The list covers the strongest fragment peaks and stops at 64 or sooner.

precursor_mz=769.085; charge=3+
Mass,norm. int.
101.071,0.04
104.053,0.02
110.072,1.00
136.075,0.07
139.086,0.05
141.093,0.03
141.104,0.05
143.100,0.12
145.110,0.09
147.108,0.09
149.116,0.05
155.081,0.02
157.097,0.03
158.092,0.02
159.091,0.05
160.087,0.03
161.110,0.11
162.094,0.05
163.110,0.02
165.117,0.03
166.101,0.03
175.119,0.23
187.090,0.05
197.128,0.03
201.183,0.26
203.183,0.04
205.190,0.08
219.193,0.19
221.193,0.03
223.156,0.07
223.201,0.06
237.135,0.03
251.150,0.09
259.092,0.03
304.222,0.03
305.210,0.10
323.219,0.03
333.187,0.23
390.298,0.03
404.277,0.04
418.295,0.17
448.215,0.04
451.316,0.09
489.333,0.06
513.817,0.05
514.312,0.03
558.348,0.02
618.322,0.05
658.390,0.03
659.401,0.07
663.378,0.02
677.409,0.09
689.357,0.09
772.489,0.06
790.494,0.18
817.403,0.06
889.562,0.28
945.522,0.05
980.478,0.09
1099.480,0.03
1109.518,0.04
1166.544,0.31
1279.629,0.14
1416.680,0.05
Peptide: (itraq8)-LASTLVHLGEYQAAVDSAR
Certainty: 0.99
Elemental formula: C94[13C]7H165N28[15N]O32
Matched intensity: 66%
Cleavages seen: 15 of 18
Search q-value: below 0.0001
Precursor neutral mass: 2304.233 Da
Matched peaks: 101.071 [Q immonium], 110.072 [H immonium], 136.075 [Y immonium], 158.092 [y1-NH3], 175.119 [y1], 223.156 [internal-HL-CO], 237.135 [internal-VH], 251.150 [internal-HL], 305.210 [whole tag], 333.187 [y3], 390.298 [a1], 418.295 [b1], 448.215 [y4], 489.333 [b2], 513.817 [b7++], 558.348 [b3-H2O], 618.322 [y6], 659.401 [b4-H2O], 663.378 [b10++], 677.409 [b4], 689.357 [y7], 772.489 [b5-H2O], 790.494 [b5], 817.403 [y8], 889.562 [b6], 980.478 [y9], 1109.518 [y10], 1166.544 [y11], 1279.629 [y12], 1416.680 [y13]

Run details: Sample species: Acanthochromis polyacanthus. The study examines how elevated CO2 (short-term, long-term developmental and inter-generational exposure) affects the brain proteome of 5-week-old juvenile spiny damselfish whose parents were either behaviourally sensitive or tolerant to elevated CO2. Pools of three brains per treatment and parental phenotype were labelled with iTRAQ 8-plex, giving two experiments (two family lines) each mixing four CO2 treatments for two parental phenotypes. The sample: material: whole brain; time: juvenile, 5 weeks old; extract: protein, tryptic peptides, SCX fractionated; mixed channels: control and elevated CO2 (short-term, long-term, inter-generational) for sensitive and tolerant parental phenotypes. Proteolysis was carried out with trypsin. Measured on Q Exactive HF.